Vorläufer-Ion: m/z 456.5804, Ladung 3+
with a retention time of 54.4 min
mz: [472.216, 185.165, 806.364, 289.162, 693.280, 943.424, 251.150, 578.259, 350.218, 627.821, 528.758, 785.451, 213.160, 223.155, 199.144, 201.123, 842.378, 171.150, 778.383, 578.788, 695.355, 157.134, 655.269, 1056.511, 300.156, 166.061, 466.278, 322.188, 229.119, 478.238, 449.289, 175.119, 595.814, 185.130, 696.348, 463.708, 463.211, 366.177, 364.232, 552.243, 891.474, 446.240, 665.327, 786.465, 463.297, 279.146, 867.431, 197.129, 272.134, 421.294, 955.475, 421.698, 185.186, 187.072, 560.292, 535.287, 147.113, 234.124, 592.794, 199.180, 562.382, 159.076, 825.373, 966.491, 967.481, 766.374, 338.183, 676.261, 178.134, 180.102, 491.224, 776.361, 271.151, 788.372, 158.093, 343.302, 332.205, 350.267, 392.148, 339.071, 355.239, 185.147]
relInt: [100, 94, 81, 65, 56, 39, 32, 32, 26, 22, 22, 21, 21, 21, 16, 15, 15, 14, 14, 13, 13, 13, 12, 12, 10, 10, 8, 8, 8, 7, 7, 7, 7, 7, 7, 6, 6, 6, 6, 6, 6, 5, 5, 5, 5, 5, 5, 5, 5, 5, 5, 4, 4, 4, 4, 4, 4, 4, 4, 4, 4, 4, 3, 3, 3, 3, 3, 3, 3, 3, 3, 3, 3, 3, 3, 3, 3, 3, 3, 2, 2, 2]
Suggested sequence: IVVIHLDSSDNR
Confidence in the match: high
Competing matches: none
Modified residues: none
Theoretical neutral mass: 1366.7205 Da
Precursor error: -0.8 ppm
Explained intensity: 70%
Protein: Uncharacterized protein (RvY_05556-1, A0A1D1UW02)
Residues: 285-296
Organism: Ramazzottius varieornatus
Precursor neutral mass: 1366.719 Da
Peak labels:
mz,ion
158.093,y1-NH3
171.150,internal VV-CO
175.119,y1
185.165,a2
199.144,internal VV
201.123,internal LD-CO
213.160,b2
223.155,internal IH-CO
229.119,internal LD
251.150,internal IH
271.151,y2-H2O
272.134,y2-NH3
289.162,y2
350.218,internal VIH
364.232,internal IHL
366.177,internal HLD
449.289,internal VVIH
463.211,y8-H2O²⁺
463.708,y8-H2O²⁺ iso1
472.216,y8²⁺
491.224,y4
528.758,y9²⁺
578.259,y5
627.821,y11²⁺
693.280,y6
806.364,y7
943.424,y8
1056.511,y9
Likely interfering peptide: IADLLM[+15.9949]NDYRK/3 at m/z 456.57, with y1 147.113, b2 185.130, b3 300.156, y3 466.278, y6 842.378, y7 955.475

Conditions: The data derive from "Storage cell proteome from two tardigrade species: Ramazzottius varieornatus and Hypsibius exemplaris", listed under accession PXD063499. Species in the dataset: Ramazzottius varieornatus and Hypsibius exemplaris. The sample: material: storage cells; treatment: starved 48 h. Protease used: trypsin. Tandem mass spectra were obtained on Orbitrap Exploris 480 by means of HCD fragmentation.